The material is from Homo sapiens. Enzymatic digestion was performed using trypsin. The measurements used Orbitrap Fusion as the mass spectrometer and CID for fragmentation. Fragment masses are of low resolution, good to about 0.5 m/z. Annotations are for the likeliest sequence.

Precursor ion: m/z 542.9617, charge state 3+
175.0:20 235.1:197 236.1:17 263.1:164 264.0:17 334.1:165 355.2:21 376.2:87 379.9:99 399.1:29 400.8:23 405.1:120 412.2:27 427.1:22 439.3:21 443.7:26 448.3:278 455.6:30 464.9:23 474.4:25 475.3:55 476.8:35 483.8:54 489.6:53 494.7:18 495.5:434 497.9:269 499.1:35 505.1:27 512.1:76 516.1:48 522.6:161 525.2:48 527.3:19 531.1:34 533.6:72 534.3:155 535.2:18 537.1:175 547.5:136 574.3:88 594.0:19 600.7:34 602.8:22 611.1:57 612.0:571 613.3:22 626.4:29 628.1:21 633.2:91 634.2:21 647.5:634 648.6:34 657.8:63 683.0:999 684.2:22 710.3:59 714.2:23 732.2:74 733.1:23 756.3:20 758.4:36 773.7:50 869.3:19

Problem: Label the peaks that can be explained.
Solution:
- 683.0: y11 2+
- 647.5: y10 2+
- 612.0: y9 2+
- 448.3: y6 2+
- 497.9: y7 2+
- 235.1: a2
- 537.1: precursor-H2O 3+
- 334.1: b3
- 263.1: b2
- 534.3: b5
- 547.5: y8 2+
- 405.1: b4
- 379.9: y5 2+
- 633.2: b6
- 376.2: y1
- 483.8: b9 2+
- 758.4: y5
- 626.4: b12 2+
- 634.2: b6 13C
- 869.3: b8
- 535.2: b5 13C

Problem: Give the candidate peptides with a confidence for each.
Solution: DFAAEVVHPGDLK(tmt) [99%]

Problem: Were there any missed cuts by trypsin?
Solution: It has none.

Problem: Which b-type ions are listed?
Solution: b2, b3, b4, b5, b6, b8, b9 and b12.

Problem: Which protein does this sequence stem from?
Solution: Tyrosine--tRNA ligase, cytoplasmic (YARS1, P54577), residues 298 to 310.